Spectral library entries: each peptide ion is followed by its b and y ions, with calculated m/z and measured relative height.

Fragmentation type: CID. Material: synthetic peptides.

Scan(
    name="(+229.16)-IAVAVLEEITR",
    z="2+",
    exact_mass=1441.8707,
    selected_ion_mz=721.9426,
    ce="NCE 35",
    ions=[(276.167, 3, "y2"), (343.254, 35, "b1"), (389.251, 16, "y3"), (414.291, 48, "b2"), (513.360, 41, "b3"), (515.301, 3, "y9++"), (518.293, 42, "y4"), (550.819, 1, "y10++"), (584.397, 40, "b4"), (647.336, 11, "y5"), (683.465, 67, "b5"), (760.420, 24, "y6"), (796.549, 34, "b6"), (859.488, 29, "y7"), (925.592, 42, "b7"), (930.525, 60, "y8"), (1029.594, 42, "y9"), (1054.635, 39, "b8"), (1100.631, 100, "y10"), (1167.719, 12, "b9"), (1268.766, 8, "b10")]
)

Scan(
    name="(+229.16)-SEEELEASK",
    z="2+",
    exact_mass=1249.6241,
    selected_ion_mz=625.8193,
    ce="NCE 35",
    ions=[(234.145, 18, "y2"), (274.158, 1, "y5++"), (305.182, 29, "y3"), (317.202, 7, "b1"), (403.201, 2, "y7++"), (434.225, 11, "y4"), (446.245, 11, "b2"), (467.722, 5, "y8++"), (547.309, 27, "y5"), (575.287, 31, "b3"), (676.351, 15, "y6"), (704.330, 81, "b4"), (805.394, 9, "y7"), (817.414, 56, "b5"), (934.436, 3, "y8"), (946.457, 100, "b6"), (1017.494, 63, "b7"), (1104.526, 29, "b8")]
)

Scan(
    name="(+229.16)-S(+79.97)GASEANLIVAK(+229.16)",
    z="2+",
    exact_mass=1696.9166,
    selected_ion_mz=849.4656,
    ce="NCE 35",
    ions=[(376.276, 65, "y1"), (397.169, 30, "b1"), (443.800, 1, "y6++"), (447.313, 93, "y2"), (454.190, 5, "b2"), (525.227, 30, "b3"), (546.381, 100, "y3"), (587.356, 5, "y9++"), (612.259, 3, "b4"), (622.874, 2, "y10++"), (651.385, 3, "y11++"), (659.465, 65, "y4"), (741.302, 26, "b5"), (772.549, 66, "y5"), (812.339, 34, "b6"), (886.592, 44, "y6"), (926.382, 38, "b7"), (957.629, 86, "y7"), (1039.466, 35, "b8"), (1086.672, 35, "y8"), (1152.550, 51, "b9"), (1173.704, 46, "y9"), (1244.741, 10, "y10"), (1251.618, 49, "b10"), (1301.763, 78, "y11"), (1322.656, 30, "b11")]
)

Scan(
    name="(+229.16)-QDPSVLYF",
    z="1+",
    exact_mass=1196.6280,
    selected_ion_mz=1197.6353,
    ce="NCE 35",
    ions=[(473.256, 23, "b2"), (570.308, 3, "b3"), (657.341, 20, "b4"), (725.387, 4, "y6"), (756.409, 60, "b5"), (869.493, 92, "b6"), (1032.556, 100, "b7")]
)

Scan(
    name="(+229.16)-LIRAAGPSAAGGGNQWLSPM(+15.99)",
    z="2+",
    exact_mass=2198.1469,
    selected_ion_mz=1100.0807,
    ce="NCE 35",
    ions=[(350.138, 4, "y3"), (456.338, 2, "b2"), (612.439, 4, "b3"), (683.477, 4, "b4"), (754.514, 16, "b5"), (775.934, 14, "b15++"), (811.535, 10, "b6"), (868.973, 38, "b16++"), (925.515, 62, "b17++"), (928.957, 4, "y19++"), (969.031, 100, "b18++"), (995.620, 6, "b8"), (1005.446, 2, "y9"), (1017.558, 6, "b19++"), (1062.467, 6, "y10"), (1066.657, 12, "b9"), (1133.504, 2, "y11"), (1137.694, 16, "b10"), (1194.716, 6, "b11"), (1251.737, 4, "b12"), (1308.759, 4, "b13"), (1388.626, 6, "y14"), (1422.802, 8, "b14"), (1445.648, 10, "y15"), (1516.685, 2, "y16"), (1550.860, 10, "b15"), (1736.939, 10, "b16"), (1743.823, 4, "y18"), (1850.023, 26, "b17"), (1856.907, 2, "y19"), (1937.055, 32, "b18")]
)